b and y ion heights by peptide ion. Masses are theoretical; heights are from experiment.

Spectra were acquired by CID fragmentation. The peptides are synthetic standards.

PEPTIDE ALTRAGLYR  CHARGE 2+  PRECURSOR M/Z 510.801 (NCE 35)
175.12   32 y1
185.13   8 b2
257.16   1 b5²⁺
286.18   14 b3
290.17   2 y5²⁺
338.18   6 y2
342.21   1 b7²⁺
368.22   11 y6²⁺
423.75   100 b8²⁺
442.28   25 b4
451.27   6 y3
475.28   18 y8²⁺
508.29   1 y4
570.34   6 b6
579.32   69 y5
683.42   31 b7
735.43   48 y6
836.47   2 y7
846.48   61 b8
949.56   1 y8

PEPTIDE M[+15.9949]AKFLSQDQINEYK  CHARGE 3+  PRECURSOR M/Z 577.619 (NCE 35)
219.08   8 b2
220.11   1 y3²⁺
277.13   2 y4²⁺
304.17   4 b5²⁺
310.18   33 y2
333.68   8 y5²⁺
347.17   13 b3
397.71   18 y6²⁺
411.71   38 b7²⁺
439.22   16 y3
455.22   38 y7²⁺
469.23   63 b8²⁺
494.24   9 b4
519.25   46 y8²⁺
533.26   100 b9²⁺
553.26   91 y4
562.76   44 y9²⁺
589.80   27 b10²⁺
607.33   29 b5
619.31   3 y10²⁺
646.82   18 b11²⁺
666.35   91 y5
692.84   6 y11²⁺
694.36   28 b6
711.34   48 b12²⁺
756.89   17 y12²⁺
792.41   21 y13²⁺
792.87   21 b13²⁺
794.40   35 y6
822.42   18 b7
909.43   56 y7
937.44   14 b8
1037.49   5 y8
1065.50   3 b9
1124.52   1 y9
1178.59   1 b10
1237.61   1 y10
1421.67   1 b12

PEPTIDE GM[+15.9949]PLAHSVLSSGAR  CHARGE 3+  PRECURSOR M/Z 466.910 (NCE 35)
152.09   1 y3²⁺
175.12   1 y1
205.06   7 b2
239.12   1 y5²⁺
246.16   1 y2
295.67   1 y6²⁺
302.12   1 b3
303.18   1 y3
312.15   1 b6²⁺
355.67   1 b7²⁺
390.21   2 y4
405.20   6 b8²⁺
415.20   1 b4
457.25   2 y9²⁺
477.24   4 y5
486.24   1 b5
492.76   1 y10²⁺
505.26   1 b10²⁺
548.78   1 b11²⁺
549.31   1 y11²⁺
577.29   1 b12²⁺
590.33   5 y6
597.83   100 y12²⁺
623.30   1 b6
671.35   1 y13²⁺
689.39   1 y7
710.33   1 b7
776.43   1 y8
809.40   1 b8
913.48   1 y9
922.48   1 b9
984.52   1 y10
1009.51   1 b10

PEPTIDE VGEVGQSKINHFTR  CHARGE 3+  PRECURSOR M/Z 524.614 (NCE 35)
157.10   5 b2
175.12   1 y1
212.12   1 y3²⁺
276.17   2 y2
280.65   3 y4²⁺
286.14   24 b3
337.67   3 y5²⁺
385.21   10 b4
393.21   1 b8²⁺
394.21   2 y6²⁺
423.24   8 y3
442.23   6 b5
449.75   6 b9²⁺
458.26   4 y7²⁺
501.78   9 y8²⁺
560.29   6 y4
565.81   8 y9²⁺
570.29   2 b6
575.30   5 b11²⁺
594.32   81 y10²⁺
643.85   83 y11²⁺
648.84   2 b12²⁺
657.32   2 b7
674.34   6 y5
699.36   11 b13²⁺
708.37   44 y12²⁺
736.88   100 y13²⁺
785.42   2 b8
787.42   3 y6
898.50   1 b9
915.52   1 y7
1002.55   1 y8
1012.54   1 b10
1130.61   1 y9

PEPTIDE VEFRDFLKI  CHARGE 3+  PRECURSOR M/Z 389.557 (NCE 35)
132.10   1 y1
229.12   16 b2
260.20   2 y2
266.65   1 b4²⁺
318.19   1 y5²⁺
324.16   1 b5²⁺
373.28   2 y3
376.19   1 b3
396.24   1 y6²⁺
397.70   1 b6²⁺
454.24   1 b7²⁺
469.78   100 y7²⁺
518.28   1 b8²⁺
520.35   1 y4
532.29   1 b4
534.30   68 y8²⁺
635.38   1 y5
647.31   1 b5
791.48   1 y6
794.38   1 b6
907.47   1 b7
938.55   1 y7
1067.59   1 y8

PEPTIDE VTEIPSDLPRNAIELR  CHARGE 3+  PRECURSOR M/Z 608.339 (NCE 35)
175.12   1 y1
201.12   3 b2
265.67   1 y4²⁺
288.20   1 y2
301.19   1 y5²⁺
330.17   5 b3
417.25   1 y3
436.26   1 y7²⁺
443.25   9 b4
484.79   2 y8²⁺
540.30   1 b5
541.33   5 y9²⁺
554.80   1 b10²⁺
598.84   1 y10²⁺
627.33   1 b6
642.36   1 y11²⁺
647.34   1 b12²⁺
690.88   100 y12²⁺
703.89   1 b13²⁺
715.41   1 y6
742.36   1 b7
747.43   9 y13²⁺
768.41   1 b14²⁺
811.95   56 y14²⁺
824.95   1 b15²⁺
855.45   1 b8
862.47   8 y15²⁺
871.51   1 y7
952.50   1 b9
968.56   1 y8
1081.65   1 y9

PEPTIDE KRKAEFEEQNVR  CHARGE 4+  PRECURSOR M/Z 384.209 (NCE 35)
137.60   1 y2²⁺
143.11   1 b2²⁺
162.12   1 b4³⁺
175.12   20 y1
207.15   1 b3²⁺
242.67   1 b4²⁺
258.65   13 y4²⁺
274.19   37 y2
297.17   8 b7³⁺
307.19   5 b5²⁺
323.17   3 y5²⁺
380.73   1 b6²⁺
382.87   1 b9³⁺
387.69   1 y6²⁺
388.23   80 y3
413.30   1 b3
417.21   3 y10³⁺
420.88   47 b10³⁺
445.25   49 b7²⁺
453.91   13 b11³⁺
461.22   5 y7²⁺
469.24   11 y11³⁺
484.34   1 b4
509.77   100 b8²⁺
516.29   10 y4
525.75   1 y8²⁺
561.26   1 y9²⁺
573.80   12 b9²⁺
613.38   2 b5
625.31   1 y10²⁺
630.82   5 b10²⁺
645.33   1 y5
680.35   1 b11²⁺
703.36   1 y11²⁺
760.45   1 b6
774.37   1 y6
889.49   1 b7

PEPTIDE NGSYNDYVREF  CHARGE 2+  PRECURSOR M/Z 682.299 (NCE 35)
259.10   4 b3
295.13   3 y2
422.17   1 b4
451.23   50 y3
535.24   10 b9²⁺
536.21   2 b5
550.30   23 y4
553.25   1 y8²⁺
599.76   100 b10²⁺
625.28   5 y10²⁺
651.24   13 b6
713.36   17 y5
814.30   3 b7
828.39   14 y6
913.37   9 b8
942.43   19 y7
1069.47   10 b9
1105.49   15 y8
1192.53   3 y9
1198.51   4 b10
1249.55   1 y10

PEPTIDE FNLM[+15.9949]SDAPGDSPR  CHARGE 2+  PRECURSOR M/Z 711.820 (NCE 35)
262.12   7 b2
272.17   4 y2
350.17   1 y7²⁺
359.20   16 y3
375.20   9 b3
451.20   1 y9²⁺
474.23   2 y4
522.24   13 b4
524.72   2 y10²⁺
531.25   4 y5
581.26   35 y11²⁺
609.27   5 b5
628.30   100 y6
638.29   4 y12²⁺
699.34   30 y7
724.30   9 b6
795.33   29 b7
814.37   14 y8
892.39   1 b8
901.40   39 y9
949.41   1 b9
1048.44   22 y10
1064.44   11 b10
1151.47   4 b11
1161.52   9 y11
1248.52   1 b12
1275.56   1 y12

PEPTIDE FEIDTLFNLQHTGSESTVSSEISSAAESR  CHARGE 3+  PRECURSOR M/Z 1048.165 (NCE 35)
354.17   3 y7²⁺
390.20   2 b3
391.19   14 y3
462.23   14 y4
475.23   4 y9²⁺
505.23   4 b4
518.75   4 y10²⁺
533.27   22 y5
562.26   4 y11²⁺
606.28   10 b5
611.80   10 y12²⁺
620.30   39 y6
662.32   3 y13²⁺
679.84   10 b11²⁺
705.84   3 y14²⁺
707.33   79 y7
719.36   11 b6
730.36   9 b12²⁺
758.88   7 b13²⁺
770.36   9 y15²⁺
802.39   22 b14²⁺
813.88   5 y16²⁺
820.42   64 y8
842.39   16 y17²⁺
866.43   21 b7
866.91   21 b15²⁺
892.91   19 y18²⁺
910.43   25 b16²⁺
949.46   44 y9
960.95   54 b17²⁺
980.47   19 b8
1010.49   67 b18²⁺
1036.49   87 y10
1054.00   9 b19²⁺
1082.01   18 y21²⁺
1093.56   13 b9
1097.52   12 b20²⁺
1123.52   100 y11
1139.03   20 y22²⁺
1162.04   44 b21²⁺
1212.57   19 y23²⁺
1218.58   74 b22²⁺
1221.61   18 b10
1222.59   26 y12
1262.10   40 b23²⁺
1319.63   15 y25²⁺
1323.64   26 y13
1341.13   35 b25²⁺
1358.67   20 b11
1377.15   58 y26²⁺
1410.67   21 y14
1433.69   9 y27²⁺
1459.72   9 b12
1484.69   23 b28²⁺
1498.21   20 y28²⁺
1516.74   10 b13
1603.78   6 b14
1626.75   4 y16
1732.82   13 b15
1784.81   2 y18
1819.85   5 b16
1920.90   1 b17
1921.87   6 y19

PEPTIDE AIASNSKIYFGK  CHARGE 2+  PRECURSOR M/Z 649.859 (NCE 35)
185.13   1 b2
204.13   4 y2
256.17   3 b3
343.20   2 b4
351.20   13 y3
378.23   1 y6²⁺
393.23   1 b8²⁺
421.74   1 y7²⁺
457.24   2 b5
478.76   4 y8²⁺
514.27   19 y4
522.28   25 y9²⁺
544.27   2 b6
557.80   100 y10²⁺
614.34   11 y11²⁺
627.35   14 y5
672.37   3 b7
755.45   6 y6
785.45   10 b8
842.48   16 y7
948.51   11 b9
956.52   15 y8
1043.55   17 y9
1095.58   11 b10
1114.59   27 y10
1152.60   5 b11
1227.67   1 y11

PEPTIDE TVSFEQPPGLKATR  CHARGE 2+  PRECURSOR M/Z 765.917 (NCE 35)
276.17   1 y2
288.16   1 b3
347.20   3 y3
371.73   1 y7²⁺
420.26   4 y8²⁺
435.22   1 b4
475.30   8 y4
484.29   1 y9²⁺
548.81   2 y10²⁺
564.27   3 b5
588.38   1 y5
622.34   6 y11²⁺
628.34   1 b12²⁺
645.40   2 y6
665.86   31 y12²⁺
678.86   1 b13²⁺
692.33   4 b6
715.39   2 y13²⁺
742.46   11 y7
789.38   1 b7
839.51   100 y8
886.43   1 b8
943.45   1 b9
967.57   18 y9
1056.54   2 b10
1096.61   7 y10
1184.63   1 b11
1243.68   1 y11
1255.67   1 b12
1330.71   4 y12
1356.72   1 b13
1429.78   1 y13

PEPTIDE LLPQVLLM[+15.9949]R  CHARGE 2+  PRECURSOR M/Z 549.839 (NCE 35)
175.12   2 y1
227.18   2 b2
322.15   2 y2
324.20   1 y5²⁺
324.23   1 b3
388.23   1 y6²⁺
435.24   4 y3
436.75   100 y7²⁺
452.29   1 b4
493.30   4 y8²⁺
647.39   1 y5
664.44   2 b6
775.45   1 y6
777.52   1 b7
872.50   9 y7
924.56   2 b8
985.59   1 y8

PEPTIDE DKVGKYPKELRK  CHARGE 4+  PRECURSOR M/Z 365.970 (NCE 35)
147.11   3 y1
152.11   1 y2²⁺
208.65   44 y3²⁺
225.15   1 y5³⁺
231.13   1 b6³⁺
244.13   6 b2
257.50   10 y6³⁺
273.17   5 y4²⁺
303.21   3 y2
306.18   12 b8³⁺
311.86   36 y7³⁺
337.22   100 y5²⁺
343.20   12 b3
346.19   16 b6²⁺
349.19   8 b9³⁺
354.55   5 y8³⁺
373.56   7 y9³⁺
385.75   63 y6²⁺
394.72   5 b7²⁺
406.58   87 y10³⁺
416.30   9 y3
438.92   25 b11³⁺
449.28   11 y11³⁺
458.77   14 b8²⁺
467.28   28 y7²⁺
523.29   15 b9²⁺
528.31   13 b5
531.33   3 y8²⁺
545.34   25 y4
559.84   13 y9²⁺
609.37   1 y10²⁺
673.42   5 y11²⁺
673.44   5 y5
691.38   1 b6
770.49   1 y6
788.43   1 b7